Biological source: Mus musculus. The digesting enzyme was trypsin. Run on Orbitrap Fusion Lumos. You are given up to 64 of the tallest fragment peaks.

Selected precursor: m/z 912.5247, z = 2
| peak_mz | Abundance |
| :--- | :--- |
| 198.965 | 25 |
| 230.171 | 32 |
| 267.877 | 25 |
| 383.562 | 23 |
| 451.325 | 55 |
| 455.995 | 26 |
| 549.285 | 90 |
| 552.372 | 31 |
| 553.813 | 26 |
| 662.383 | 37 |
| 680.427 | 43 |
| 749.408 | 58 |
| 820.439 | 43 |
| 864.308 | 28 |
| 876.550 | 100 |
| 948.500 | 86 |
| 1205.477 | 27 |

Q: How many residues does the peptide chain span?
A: Residue count: 11.

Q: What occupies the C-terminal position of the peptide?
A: Lysine, symbol K.

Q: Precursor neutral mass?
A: 1823.035 Da [(m/z − 1.00728) × 2].

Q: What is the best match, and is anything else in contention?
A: [TMTpro]-EDLSAQPVQTK[TMTpro] (confident)

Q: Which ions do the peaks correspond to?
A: y(5) at 876.550 | b(2) at 549.285 | b(6) at 948.500 | b(4) at 749.408 | y(1) at 451.325 | b(5) at 820.439 | y(3) at 680.427 | y(2) at 552.372

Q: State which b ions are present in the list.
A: b2, b4, b5 and b6.

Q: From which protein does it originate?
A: Tight junction protein 1 (Tjp1, P39447), residues 619 to 629.

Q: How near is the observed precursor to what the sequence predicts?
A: The deviation from the calculated m/z of 912.5216 is +3.4 ppm.